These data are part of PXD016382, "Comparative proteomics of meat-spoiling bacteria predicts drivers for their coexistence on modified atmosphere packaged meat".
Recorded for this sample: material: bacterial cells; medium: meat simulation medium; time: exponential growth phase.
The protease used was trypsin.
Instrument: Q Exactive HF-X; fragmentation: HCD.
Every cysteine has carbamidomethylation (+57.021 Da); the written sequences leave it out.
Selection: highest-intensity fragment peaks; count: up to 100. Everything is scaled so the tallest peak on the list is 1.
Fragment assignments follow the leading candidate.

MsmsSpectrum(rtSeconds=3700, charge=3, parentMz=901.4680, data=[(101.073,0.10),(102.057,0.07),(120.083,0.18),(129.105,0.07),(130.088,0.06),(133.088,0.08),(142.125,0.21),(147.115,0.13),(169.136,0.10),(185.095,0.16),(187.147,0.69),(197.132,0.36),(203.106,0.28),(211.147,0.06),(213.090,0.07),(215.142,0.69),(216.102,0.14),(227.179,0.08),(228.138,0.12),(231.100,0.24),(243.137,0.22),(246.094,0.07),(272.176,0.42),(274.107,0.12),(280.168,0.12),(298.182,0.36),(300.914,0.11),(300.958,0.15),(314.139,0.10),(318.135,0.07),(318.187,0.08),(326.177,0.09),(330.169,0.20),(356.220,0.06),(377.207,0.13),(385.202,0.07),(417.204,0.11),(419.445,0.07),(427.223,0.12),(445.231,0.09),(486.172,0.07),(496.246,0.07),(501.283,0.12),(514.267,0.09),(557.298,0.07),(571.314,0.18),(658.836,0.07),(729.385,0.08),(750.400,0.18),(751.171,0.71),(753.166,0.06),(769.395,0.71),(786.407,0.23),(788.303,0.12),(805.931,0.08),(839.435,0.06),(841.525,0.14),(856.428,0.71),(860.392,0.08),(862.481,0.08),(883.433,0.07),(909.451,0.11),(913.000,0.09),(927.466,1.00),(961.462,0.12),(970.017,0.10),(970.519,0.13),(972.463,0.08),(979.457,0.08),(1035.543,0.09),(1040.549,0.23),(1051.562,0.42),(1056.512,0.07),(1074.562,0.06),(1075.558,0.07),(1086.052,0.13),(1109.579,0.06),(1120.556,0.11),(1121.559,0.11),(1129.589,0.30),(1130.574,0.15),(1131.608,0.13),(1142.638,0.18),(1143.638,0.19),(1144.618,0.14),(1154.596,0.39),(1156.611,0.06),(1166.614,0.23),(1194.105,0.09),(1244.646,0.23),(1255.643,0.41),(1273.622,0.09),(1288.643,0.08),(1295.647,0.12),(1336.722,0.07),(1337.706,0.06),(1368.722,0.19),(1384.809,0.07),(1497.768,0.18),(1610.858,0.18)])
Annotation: 147.115 (y1+ +K); 377.207 (y3+ +TE); 514.267 (y4+ +H); 769.395 (y7+ +PTG); 385.202 (y7++); 856.428 (y8+ +S); 927.466 (y9+ +A); 1040.549 (y10+ +I); 1154.596 (y11+ +N); 1255.643 (y12+ +T); 1368.722 (y13+ +L); 1497.768 (y14+ +E); 1610.858 (y15+ +L); 805.931 (y15++); 862.481 (y16++ +I); 913.000 (y17++ +T); 970.017 (y18++ +N); 1035.543 (y19++ +M); 1086.052 (y20++ +T); 1129.589 (y21++ +S); 1194.105 (y22++ +E); 1244.646 (y23++ +T); 215.142 (b2+ +IT); 445.231 (b4+ +TE); 979.457 (b9+); 129.105 (y1-H2O+); 130.088 (y1-NH3+); 909.451 (y9-H2O+); 197.132 (b2-H2O+); 298.182 (b3-H2O+); 427.223 (b4-H2O+); 860.392 (b8-H2O+); 187.147 (a2+); 185.095 (int SP); 203.106 (int TT); 213.090 (int TE-H2O); 216.102 (int NT); 227.179 (int IL); 228.138 (int NI); 231.100 (int TE); 243.137 (int LE); 246.094 (int MN); 318.135 (int TES); 356.220 (int ILE); 102.057 (Imm-E); 970.519 (y18++ 13C)
Putative peptide: ITTESTMNTILELTNIASPTGHTEK, almost certain, 99%
Molecular formula: C114H192N30O43S | Calculated mass: 2701.3480 Da | Precursor error: +12.6 ppm | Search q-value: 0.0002 | Observed mass: 2701.382 Da | Residues whose order the peaks leave open: I1-T2, P19-G21, T23-E24